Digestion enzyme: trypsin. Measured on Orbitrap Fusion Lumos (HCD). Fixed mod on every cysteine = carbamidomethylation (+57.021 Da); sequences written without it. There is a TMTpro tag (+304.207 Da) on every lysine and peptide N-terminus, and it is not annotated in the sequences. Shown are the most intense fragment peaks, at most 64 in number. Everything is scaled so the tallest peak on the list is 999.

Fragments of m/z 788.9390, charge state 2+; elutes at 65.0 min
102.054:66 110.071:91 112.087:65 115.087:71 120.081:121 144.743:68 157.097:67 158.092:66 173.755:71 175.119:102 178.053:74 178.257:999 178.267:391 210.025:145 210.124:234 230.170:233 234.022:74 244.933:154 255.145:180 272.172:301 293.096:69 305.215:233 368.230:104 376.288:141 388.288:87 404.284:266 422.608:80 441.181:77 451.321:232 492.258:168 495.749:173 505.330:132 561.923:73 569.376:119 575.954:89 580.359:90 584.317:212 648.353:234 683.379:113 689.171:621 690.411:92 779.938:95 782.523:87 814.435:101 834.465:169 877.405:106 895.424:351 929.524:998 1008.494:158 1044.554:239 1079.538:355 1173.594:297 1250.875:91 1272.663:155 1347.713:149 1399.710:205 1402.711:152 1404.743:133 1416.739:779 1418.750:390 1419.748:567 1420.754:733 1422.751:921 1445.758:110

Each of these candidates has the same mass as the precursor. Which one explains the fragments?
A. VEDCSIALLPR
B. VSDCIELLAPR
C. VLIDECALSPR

A
The matched b and y ions number 11 for A, 6 for B and 4 for C.

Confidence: 99%
Peak assignments:
102.054 → imm. E
112.087 → imm. R-NH3
158.092 → y1-NH3
175.119 → y1
255.145 → y2-NH3
272.172 → y2
305.215 → tag ion
368.230 → y3-NH3
376.288 → a1
404.284 → b1
505.330 → a2
569.376 → y5
648.353 → b3
779.938 → prec-H2O++
877.405 → b5-H2O
895.424 → b5
929.524 → y8
1008.494 → b6
1044.554 → y9
1079.538 → b7
1173.594 → y10